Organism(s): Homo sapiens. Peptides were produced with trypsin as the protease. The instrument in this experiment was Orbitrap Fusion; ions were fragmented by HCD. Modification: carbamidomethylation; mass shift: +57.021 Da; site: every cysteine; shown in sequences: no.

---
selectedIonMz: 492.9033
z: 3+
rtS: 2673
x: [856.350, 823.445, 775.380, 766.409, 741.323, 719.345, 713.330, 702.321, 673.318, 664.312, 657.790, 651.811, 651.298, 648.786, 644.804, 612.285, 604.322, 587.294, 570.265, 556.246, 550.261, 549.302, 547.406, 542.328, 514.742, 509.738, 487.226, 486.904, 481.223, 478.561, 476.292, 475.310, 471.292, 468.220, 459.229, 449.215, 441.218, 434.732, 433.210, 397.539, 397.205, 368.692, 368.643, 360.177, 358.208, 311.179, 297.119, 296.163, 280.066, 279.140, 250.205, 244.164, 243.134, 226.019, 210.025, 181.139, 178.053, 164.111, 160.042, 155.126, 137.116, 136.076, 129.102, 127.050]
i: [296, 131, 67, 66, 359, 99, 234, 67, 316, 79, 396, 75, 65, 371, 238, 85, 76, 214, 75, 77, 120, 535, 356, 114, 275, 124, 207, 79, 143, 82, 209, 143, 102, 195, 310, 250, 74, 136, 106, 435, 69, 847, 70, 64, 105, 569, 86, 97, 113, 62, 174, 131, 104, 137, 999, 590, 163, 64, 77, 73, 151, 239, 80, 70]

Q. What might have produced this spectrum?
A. GGGDR[Label:13C(6)]YEDR[Label:13C(6)]YDR[Label:13C(6)]
Assignment confidence: 99%

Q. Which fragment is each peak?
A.
m/z 181.139: y1
m/z 296.163: y2
m/z 459.229: y3
m/z 311.179: y4^2+
m/z 368.692: y5^2+
m/z 433.210: y6^2+
m/z 514.742: y7^2+
m/z 449.215: b5
m/z 612.285: b6
m/z 741.323: b7
m/z 856.350: b8
m/z 509.738: b9^2+
m/z 648.786: b11^2+
m/z 164.111: y1-17
m/z 279.140: y2-17
m/z 441.218: y3-18
m/z 604.322: y4-17
m/z 719.345: y5-17
m/z 360.177: y5-17^2+
m/z 587.294: y8-17^2+
m/z 644.804: y9-17^2+
m/z 673.318: y10-17^2+
m/z 713.330: a7
m/z 486.904: precursor-18^3+
m/z 487.226: precursor-17^3+
m/z 556.246: internal DR[Label:13C(6)]YD
m/z 136.076: imm(Y)

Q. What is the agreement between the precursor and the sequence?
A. The m/z calculates to 492.9035, so the error is -0.5 ppm.

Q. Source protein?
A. Eukaryotic translation initiation factor 4B (EIF4B, P23588), residues 293 to 304.

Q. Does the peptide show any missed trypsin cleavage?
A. No site was missed.

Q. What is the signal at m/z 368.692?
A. The ion y5^2+ gives the peak at m/z 368.692; it corresponds to the last 5 residues (DRYDR), charge 2+.